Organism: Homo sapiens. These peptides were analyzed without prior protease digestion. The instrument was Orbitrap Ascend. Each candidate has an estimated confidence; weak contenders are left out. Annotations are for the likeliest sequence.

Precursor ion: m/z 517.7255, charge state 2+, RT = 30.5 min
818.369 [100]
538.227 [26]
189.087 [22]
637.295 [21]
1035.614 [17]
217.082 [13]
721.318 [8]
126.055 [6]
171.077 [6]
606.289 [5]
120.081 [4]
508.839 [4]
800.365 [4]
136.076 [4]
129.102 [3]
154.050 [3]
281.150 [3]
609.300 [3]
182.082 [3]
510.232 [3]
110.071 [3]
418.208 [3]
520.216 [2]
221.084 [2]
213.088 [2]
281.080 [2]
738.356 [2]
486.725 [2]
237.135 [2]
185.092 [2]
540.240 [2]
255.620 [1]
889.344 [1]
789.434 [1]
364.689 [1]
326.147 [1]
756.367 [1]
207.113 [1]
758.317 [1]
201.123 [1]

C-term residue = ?
It is tyrosine (Y).

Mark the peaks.
182.082 (y1); 281.150 (y2); 418.208 (y3); 606.289 (y5); 721.318 (y6); 818.369 (y7); 217.082 (b2); 800.365 (y7-H2O); 189.087 (a2); 185.092 (PD-CO internal); 213.088 (PD internal); 237.135 (HV internal); 326.147 (STH internal); 538.227 (PDSTH internal); 637.295 (PDSTHV internal); 110.071 (immonium H); 136.076 (immonium Y)

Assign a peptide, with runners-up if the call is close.
SEPDSTHVY
Reliability: 99%

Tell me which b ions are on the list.
b2.

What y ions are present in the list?
y1, y2, y3, y5, y6 and y7.

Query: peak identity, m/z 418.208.
At m/z 418.208 the ion is y3, which denotes the last 3 residues (HVY), charge 1+.

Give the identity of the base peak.
Ion y7 is the peak at m/z 818.369: the last 7 residues (PDSTHVY), charge 1+.